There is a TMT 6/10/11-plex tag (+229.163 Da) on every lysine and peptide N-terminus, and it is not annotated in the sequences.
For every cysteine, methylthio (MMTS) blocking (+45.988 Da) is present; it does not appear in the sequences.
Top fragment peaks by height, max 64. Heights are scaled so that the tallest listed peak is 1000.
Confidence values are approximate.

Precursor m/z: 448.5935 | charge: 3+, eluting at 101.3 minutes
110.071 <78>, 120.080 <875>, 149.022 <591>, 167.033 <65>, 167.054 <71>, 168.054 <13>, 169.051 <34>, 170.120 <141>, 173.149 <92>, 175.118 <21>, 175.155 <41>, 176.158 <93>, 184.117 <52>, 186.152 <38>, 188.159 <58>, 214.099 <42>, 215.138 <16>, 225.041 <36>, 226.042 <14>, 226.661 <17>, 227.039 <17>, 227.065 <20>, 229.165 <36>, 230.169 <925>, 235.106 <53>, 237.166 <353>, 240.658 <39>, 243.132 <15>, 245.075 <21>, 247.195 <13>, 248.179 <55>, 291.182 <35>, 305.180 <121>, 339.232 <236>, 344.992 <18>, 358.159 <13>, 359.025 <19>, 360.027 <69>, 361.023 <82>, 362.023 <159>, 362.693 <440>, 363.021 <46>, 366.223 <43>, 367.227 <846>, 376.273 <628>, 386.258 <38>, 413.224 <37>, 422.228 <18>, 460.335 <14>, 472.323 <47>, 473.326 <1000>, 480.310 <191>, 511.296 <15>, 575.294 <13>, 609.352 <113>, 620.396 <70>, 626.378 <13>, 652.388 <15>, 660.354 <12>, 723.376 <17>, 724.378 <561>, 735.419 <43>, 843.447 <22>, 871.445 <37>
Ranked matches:
#1 HLEDFPK, probability 99%
Modified residues: only the fixed ones | Precursor mass error: -4.8 ppm | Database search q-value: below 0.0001 | Protein: Small ribosomal subunit protein mS31 (Mrps31, B0BN56) | Species: Rattus norvegicus | Observed mass: 1342.759 Da
Peak assignments: 110.071 is H immonium | 120.080 is F immonium | 184.117 is b1 2+ | 215.138 is internal-LE-CO | 227.065 is internal-ED-H2O | 230.169 is intact tag | 237.166 is y2 2+ | 240.658 is b2 2+ | 243.132 is internal-LE | 245.075 is internal-ED | 305.180 is b3 2+ | 339.232 is a1 | 358.159 is internal-LED | 362.693 is b4 2+ | 367.227 is b1 | 376.273 is y1 | 473.326 is y2 | 480.310 is b2 | 609.352 is b3 | 620.396 is y3 | 724.378 is b4 | 735.419 is y4 | 843.447 is a5 | 871.445 is b5

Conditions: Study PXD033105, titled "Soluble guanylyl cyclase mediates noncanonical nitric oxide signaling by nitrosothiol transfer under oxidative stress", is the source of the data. Species listed for the study: Mus musculus and Rattus norvegicus. Digest: trypsin. The mass spectrometer was Q Exactive HF.